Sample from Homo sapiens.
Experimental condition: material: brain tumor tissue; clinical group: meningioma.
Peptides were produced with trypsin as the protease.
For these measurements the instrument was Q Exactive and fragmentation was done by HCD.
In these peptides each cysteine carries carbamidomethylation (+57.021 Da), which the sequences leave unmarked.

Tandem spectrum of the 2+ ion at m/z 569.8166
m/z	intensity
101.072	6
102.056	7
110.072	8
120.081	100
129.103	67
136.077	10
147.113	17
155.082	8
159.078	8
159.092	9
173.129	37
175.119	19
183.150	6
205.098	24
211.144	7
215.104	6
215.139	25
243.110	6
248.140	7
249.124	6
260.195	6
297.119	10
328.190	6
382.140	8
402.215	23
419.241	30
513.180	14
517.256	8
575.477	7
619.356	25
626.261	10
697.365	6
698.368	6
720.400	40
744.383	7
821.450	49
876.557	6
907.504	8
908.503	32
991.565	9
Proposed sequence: FGLTTSIPFR
ID confidence: 0.99
Mods: none; Share of listed intensity explained: 52%; Bonds covered: 6 of 9; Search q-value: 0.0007; Protein: Laminin subunit alpha-2 (LAMA2, P24043); Location: 3076-3085; Specificity: one end was not made by the enzyme; Order not shown by the fragments: S6-I7, P8-F9
Peaks accounted for: y1+ +R 175.119, y3+ +PF 419.241, y5+ +SI 619.356, y7+ +TT 821.450, y9+ +GL 991.565, b2+ +FG 205.098, b7+ 720.400, y3-NH3+ 402.215, internal IP-CO 183.150, internal IP 211.144, internal LT 215.139, imm(F) 120.081